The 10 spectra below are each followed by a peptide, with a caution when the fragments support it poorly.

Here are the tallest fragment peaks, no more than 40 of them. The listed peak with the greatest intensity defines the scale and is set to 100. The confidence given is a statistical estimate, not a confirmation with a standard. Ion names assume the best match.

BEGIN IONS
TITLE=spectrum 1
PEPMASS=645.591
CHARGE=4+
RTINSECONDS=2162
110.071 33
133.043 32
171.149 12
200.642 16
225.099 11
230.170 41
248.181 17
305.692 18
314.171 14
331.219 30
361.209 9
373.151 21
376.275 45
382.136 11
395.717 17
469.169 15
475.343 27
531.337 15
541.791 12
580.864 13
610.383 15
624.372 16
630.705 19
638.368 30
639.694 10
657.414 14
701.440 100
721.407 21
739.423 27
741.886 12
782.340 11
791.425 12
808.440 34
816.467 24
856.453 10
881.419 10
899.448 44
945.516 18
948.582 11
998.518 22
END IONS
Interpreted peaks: immonium H 110.071, immonium C(cam) 133.043, internal SH 225.099, cleaved tag 230.170, internal VVD 314.171, b1+ 331.219, y1+ 376.275, internal HED 382.136, internal SHED 469.169, y2+ 475.343, y7++ 541.791, b4+ 638.368, y4+ 701.440, b5-H2O+ 721.407, b5+ 739.423, y11++ 741.886, y12++ 791.425, y5+ 816.467, b6+ 899.448, y6+ 945.516, b7+ 998.518
Peptide: [TMT6plex]-TPE[Dehydrated]VTC[Carbamidomethyl]VVVDVSHEDPEVK[TMT6plex]
How sure: moderate, 80%
Could also be: something else (very low, 20%)

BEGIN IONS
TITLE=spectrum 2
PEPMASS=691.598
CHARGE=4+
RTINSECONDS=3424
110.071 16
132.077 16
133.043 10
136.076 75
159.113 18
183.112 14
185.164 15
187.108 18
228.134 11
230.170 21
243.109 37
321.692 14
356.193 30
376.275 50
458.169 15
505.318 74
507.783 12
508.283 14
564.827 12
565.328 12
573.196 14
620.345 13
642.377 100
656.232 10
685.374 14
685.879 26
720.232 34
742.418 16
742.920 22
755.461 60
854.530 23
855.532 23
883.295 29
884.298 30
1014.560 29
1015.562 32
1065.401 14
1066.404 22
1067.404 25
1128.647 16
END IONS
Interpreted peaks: immonium H 110.071, immonium C(cam) 133.043, immonium Y 136.076, internal SV-CO 159.113, internal SV 187.108, internal LN 228.134, cleaved tag 230.170, internal NQ 243.109, y3++ 321.692, internal LNQ 356.193, y1+ 376.275, internal PC[Carbamidomethyl]AE 458.169, y2+ 505.318, y6++ 507.783, y6++ 13C 508.283, internal PC[Carbamidomethyl]AED 573.196, y3+ 642.377, b6-CH4SO+ 656.232, y9++ 685.374, b6+ 720.232, y4+ 755.461, y5+ 854.530, y5+ 13C 855.532, b7+ 883.295, b7+ 13C 884.298, y6+ 1014.560, y6+ 13C 1015.562, b9-H2O+ 1065.401
Peptide: M[Oxidation]PC[Carbamidomethyl]AEDYLSVVLNQLC[Carbamidomethyl]VLHEK[TMT6plex]
How sure: moderate, 75%
Could also be: MP[Oxidation]C[Carbamidomethyl]AEDYLSVVLNQLC[Carbamidomethyl]VLHEK[TMT6plex] (very low, 15%)
Organism: Homo sapiens

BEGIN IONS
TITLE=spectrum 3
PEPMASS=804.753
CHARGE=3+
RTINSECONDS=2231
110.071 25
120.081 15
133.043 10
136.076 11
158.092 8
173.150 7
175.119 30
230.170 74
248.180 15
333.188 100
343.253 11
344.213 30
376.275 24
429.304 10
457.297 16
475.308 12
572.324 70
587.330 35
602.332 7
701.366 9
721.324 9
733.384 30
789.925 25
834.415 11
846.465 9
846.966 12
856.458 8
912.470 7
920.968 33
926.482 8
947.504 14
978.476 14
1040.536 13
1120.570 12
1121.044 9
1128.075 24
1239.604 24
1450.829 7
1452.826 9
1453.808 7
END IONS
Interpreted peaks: immonium C(cam) 133.043, immonium Y 136.076, y1-NH3+ 158.092, y1+ 175.119, cleaved tag 230.170, y3+ 333.188, b1+ 344.213, a2+ 429.304, b2+ 457.297, b3+ 572.324, b6++ 587.330, internal N[Deamidated]EK[TMT6plex] 602.332, b4+ 701.366, y6+ 721.324, b8++ 733.384, b9++ 789.925, y7+ 834.415, b10++ 846.465, b10++ 13C 846.966, y13++ 920.968, b11++ 926.482, y8+ 947.504, y14++ 978.476, b13++ 1040.536, y10+ 1239.604
Peptide: [TMT6plex]-NLN[Deamidated]EK[TMT6plex]DYELLC[Carbamidomethyl]LDGTR
How sure: very high, 99%
Could also be: none close
Monoisotopic mass: 2411.2408 Da; Intensity explained: 76%; Organism: Homo sapiens

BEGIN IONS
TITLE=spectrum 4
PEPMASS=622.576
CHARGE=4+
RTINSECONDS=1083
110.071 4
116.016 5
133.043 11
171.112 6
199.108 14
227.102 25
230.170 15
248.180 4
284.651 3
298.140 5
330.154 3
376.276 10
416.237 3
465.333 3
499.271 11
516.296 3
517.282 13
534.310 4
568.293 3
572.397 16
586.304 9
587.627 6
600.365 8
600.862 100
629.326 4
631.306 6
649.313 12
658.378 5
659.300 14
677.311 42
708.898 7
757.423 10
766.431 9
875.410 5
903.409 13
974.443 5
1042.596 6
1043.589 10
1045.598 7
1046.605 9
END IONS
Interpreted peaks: immonium C(cam) 133.043, internal PT-CO 171.112, internal PT 199.108, internal PE 227.102, cleaved tag 230.170, internal PEA 298.140, y1+ 376.276, b2+ 416.237, y4++ 465.333, b3-H2O+ 499.271, b3+ 517.282, y3+ 572.397, y6++ 600.862, internal E[Dehydrated]C[Carbamidomethyl]K[TMT6plex] 629.326, a4+ 649.313, y7++ 658.378, b4-H2O+ 659.300, b4+ 677.311, y8++ 708.898, y9++ 757.423, a6+ 875.410, b6+ 903.409, b7+ 974.443
Peptide: [TMT6plex]-EGTC[Carbamidomethyl]PEAPTDE[Dehydrated]C[Carbamidomethyl]K[TMT6plex]PVK[TMT6plex]
How sure: moderate, 80%
Could also be: [TMT6plex]-EGTC[Carbamidomethyl]PEAPTD[Dehydrated]EC[Carbamidomethyl]K[TMT6plex]PVK[TMT6plex] (very low, 5%)
Organism: Homo sapiens

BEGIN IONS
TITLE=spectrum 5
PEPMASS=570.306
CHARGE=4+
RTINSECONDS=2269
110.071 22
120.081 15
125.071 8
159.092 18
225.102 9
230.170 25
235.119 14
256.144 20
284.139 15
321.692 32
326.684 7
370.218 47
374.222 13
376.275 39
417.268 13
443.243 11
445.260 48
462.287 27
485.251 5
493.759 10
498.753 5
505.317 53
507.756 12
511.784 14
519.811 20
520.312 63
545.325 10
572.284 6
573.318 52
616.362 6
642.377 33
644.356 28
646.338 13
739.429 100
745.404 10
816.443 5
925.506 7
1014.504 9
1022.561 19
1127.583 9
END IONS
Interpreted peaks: immonium H 110.071, immonium W 159.092, cleaved tag 230.170, internal PH 235.119, internal PW-CO 256.144, internal PW 284.139, y3++ 321.692, y4++ 370.218, b2+ 374.222, y1+ 376.275, a3+ 417.268, b3+ 445.260, y2+ 505.317, y6++ 511.784, a4+ 545.325, b4+ 573.318, a5+ 616.362, y3+ 642.377, b5+ 644.356, y4+ 739.429, b6+ 745.404, y5+ 925.506, y6+ 1022.561
Peptide: [TMT6plex]-SGAQATWT[Dehydrated]ELPWPHEK[TMT6plex]
How sure: moderate, 65%
Could also be: [TMT6plex]-SGAQATWTE[Dehydrated]LPWPHEK[TMT6plex] (very low, 20%); something else (very low, 15%)
Organism: Homo sapiens

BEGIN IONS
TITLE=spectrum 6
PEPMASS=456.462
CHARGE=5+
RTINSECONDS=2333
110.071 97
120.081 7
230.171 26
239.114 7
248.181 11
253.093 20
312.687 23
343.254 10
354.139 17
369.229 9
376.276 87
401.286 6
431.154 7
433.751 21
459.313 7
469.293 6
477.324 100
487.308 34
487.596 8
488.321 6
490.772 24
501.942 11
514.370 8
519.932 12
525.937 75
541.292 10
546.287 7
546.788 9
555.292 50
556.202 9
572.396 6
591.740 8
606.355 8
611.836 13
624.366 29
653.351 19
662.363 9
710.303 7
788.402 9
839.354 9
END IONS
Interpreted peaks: none made
Peptide: not identified

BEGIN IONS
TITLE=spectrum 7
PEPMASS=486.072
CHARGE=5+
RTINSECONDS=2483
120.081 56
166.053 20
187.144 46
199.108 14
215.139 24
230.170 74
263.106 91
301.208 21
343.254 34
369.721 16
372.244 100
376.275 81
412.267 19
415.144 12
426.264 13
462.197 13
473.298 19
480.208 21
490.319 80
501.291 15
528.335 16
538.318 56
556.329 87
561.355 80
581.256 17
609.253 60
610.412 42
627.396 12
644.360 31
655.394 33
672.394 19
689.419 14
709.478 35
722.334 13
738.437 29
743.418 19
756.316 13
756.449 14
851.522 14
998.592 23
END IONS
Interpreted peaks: immonium F 120.081, cleaved tag 230.170, b1+ 301.208, b2+ 372.244, y1+ 376.275, y2+ 490.319, a4+ 528.335, b4-H2O+ 538.318, b4+ 556.329, y3+ 561.355, b5+ 655.394, y4-NH3+ 672.394, y4+ 689.419, b6+ 738.437, b7+ 851.522, b8+ 998.592
Peptide: [TMT6plex]-AAPSVT[Dehydrated]LFPPSSEELQANK[TMT6plex]
How sure: moderate, 80%
Could also be: something else (very low, 20%)

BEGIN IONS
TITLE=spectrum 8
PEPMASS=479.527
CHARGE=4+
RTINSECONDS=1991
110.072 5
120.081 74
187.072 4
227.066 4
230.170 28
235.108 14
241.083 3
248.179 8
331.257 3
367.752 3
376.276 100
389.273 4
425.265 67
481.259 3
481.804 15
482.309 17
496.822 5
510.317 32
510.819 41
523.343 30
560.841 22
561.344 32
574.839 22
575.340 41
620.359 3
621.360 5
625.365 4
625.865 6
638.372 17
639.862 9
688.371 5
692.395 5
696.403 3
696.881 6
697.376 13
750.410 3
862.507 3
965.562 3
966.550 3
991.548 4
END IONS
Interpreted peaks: immonium F 120.081, internal GE 187.072, cleaved tag 230.170, b2++ 367.752, y1+ 376.276, b3++ 425.265, b4++ 481.804, b4++ 13C 482.309, b5++ 510.317, b5++ 13C 510.819, y2+ 523.343, b6++ 574.839, y3-H2O+ 620.359, y3+ 638.372
Peptide: [TMT6plex]-FK[TMT6plex]DLGEEN[Deamidated]FK[TMT6plex]
How sure: very high, 98%
Could also be: none close
Monoisotopic mass: 1914.0707 Da; Intensity explained: 68%; Organism: Homo sapiens

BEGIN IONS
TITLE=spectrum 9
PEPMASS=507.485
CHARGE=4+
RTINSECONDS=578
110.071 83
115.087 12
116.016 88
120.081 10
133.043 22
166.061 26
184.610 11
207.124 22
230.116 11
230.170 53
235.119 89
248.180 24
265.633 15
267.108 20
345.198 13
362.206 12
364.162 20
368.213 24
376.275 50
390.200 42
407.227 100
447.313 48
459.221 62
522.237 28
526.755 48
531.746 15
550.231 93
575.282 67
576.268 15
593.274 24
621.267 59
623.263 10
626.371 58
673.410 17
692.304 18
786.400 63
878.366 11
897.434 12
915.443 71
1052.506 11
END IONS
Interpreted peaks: none made
Peptide: unknown

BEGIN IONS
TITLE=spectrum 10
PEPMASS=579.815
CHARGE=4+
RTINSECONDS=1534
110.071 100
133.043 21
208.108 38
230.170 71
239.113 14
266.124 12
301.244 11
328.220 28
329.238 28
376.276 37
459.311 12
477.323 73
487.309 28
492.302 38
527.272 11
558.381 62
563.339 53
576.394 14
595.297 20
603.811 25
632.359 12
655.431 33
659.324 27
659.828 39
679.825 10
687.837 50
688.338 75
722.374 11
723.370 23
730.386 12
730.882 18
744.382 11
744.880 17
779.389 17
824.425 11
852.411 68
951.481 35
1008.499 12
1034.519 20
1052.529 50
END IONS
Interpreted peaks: none made
Peptide: no reliable match

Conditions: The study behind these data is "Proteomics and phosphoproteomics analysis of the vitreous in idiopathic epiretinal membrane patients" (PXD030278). The material is from Homo sapiens. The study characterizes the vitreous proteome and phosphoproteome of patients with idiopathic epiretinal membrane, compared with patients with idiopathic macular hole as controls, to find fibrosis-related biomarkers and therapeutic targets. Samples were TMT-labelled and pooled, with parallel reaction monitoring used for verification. Recorded for this sample: material: vitreous humor. The proteins underwent trypsin digestion. For these measurements the instrument was Orbitrap Exploris 480 and fragmentation was done by HCD.